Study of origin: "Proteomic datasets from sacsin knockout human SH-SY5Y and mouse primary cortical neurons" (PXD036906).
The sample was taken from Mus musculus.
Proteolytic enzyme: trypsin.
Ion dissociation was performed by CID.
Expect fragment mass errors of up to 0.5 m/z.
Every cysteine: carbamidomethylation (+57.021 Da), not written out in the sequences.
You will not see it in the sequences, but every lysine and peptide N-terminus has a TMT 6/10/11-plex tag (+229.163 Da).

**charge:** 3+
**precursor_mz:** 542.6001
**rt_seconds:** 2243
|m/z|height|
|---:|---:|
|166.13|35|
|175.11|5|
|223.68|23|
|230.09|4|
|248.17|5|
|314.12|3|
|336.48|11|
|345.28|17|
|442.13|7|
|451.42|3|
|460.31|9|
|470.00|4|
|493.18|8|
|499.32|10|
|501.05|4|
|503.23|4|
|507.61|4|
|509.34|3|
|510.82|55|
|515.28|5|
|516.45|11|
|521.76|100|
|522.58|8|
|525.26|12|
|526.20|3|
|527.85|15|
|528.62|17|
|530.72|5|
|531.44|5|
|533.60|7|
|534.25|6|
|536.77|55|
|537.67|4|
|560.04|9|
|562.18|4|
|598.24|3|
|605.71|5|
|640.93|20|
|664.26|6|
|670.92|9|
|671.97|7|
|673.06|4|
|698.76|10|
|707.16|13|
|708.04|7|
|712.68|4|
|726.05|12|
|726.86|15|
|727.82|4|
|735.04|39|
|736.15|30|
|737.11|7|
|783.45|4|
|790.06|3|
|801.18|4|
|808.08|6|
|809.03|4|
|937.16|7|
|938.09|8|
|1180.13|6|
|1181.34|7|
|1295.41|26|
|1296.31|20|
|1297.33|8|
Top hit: WSGFTEQDDRR
Est. probability: 99%
Next best: none found
PTMs: only the fixed ones | Monoisotopic mass: 1624.7797 Da | Mass error: -0.7 ppm | Explained intensity: 36% | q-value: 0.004 | Order taken from the database: Q7-D8
Fragment assignments: {"y2++": 166.13, "y1+": 175.11, "y3++": 223.68, "y2-NH3+": 314.12, "y5-NH3++ or y5-H2O++": 336.48, "y5++": 345.28, "y7++ or b6-H2O++": 460.31, "b2+": 503.23, "parent-H2O+++": 536.77, "b3+": 560.04, "y9++": 562.18, "y10++": 605.71, "b4+": 707.16, "b4+ M+1": 708.04, "b10++": 726.05, "y6-NH3+": 801.18, "b5+": 808.08, "b5+ M+1": 809.03, "b6+": 937.16, "b9+": 1295.41, "b9+ M+1": 1296.31}